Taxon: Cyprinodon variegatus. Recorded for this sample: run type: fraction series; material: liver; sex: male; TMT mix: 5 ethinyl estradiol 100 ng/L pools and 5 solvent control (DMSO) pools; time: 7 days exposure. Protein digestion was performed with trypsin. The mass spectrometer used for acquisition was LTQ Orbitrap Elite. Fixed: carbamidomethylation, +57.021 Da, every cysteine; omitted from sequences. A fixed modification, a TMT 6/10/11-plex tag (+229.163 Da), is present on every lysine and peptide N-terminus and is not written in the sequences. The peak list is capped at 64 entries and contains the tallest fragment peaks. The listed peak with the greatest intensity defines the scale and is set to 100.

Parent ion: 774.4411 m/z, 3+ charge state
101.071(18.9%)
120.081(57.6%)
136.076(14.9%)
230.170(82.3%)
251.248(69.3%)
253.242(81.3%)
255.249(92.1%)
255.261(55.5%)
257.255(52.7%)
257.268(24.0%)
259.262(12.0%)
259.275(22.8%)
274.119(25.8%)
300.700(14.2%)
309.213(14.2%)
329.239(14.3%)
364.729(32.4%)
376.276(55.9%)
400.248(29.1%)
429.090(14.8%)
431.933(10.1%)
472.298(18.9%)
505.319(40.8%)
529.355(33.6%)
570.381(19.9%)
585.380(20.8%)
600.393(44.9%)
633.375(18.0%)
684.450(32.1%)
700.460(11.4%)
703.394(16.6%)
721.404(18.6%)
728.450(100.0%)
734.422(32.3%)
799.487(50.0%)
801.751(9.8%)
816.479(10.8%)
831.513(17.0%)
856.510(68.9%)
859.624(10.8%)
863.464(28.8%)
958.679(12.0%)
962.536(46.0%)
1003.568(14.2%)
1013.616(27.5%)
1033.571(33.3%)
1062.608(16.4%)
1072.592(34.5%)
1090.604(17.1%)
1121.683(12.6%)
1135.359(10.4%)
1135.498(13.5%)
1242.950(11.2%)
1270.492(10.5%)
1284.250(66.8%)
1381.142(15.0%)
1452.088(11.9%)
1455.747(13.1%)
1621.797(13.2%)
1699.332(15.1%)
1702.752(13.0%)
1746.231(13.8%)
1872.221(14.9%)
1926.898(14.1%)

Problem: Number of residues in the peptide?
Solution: The peptide has 18 residues.

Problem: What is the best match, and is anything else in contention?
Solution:
* VSLAQAGFSVVAVETQEK (prob. 0.99)

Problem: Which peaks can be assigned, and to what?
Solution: immonium Q 101.07, immonium F 120.08, whole tag 230.17, b1 329.24, y1 376.28, y2 505.32, b3 529.36, b4 600.39, y3 633.38, a5 700.46, b5 728.45, y4 734.42, b6 799.49, b7 856.51, y5 863.46, y6 962.54, b8 1003.57, y7 1033.57, a9 1062.61, b9-H2O 1072.59, b9 1090.60

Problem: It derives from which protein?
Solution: Peroxisomal bifunctional enzyme (A0A3Q2CEX9), residues 328 to 345 (other genes whose proteins hold it: 1).

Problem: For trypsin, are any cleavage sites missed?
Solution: No.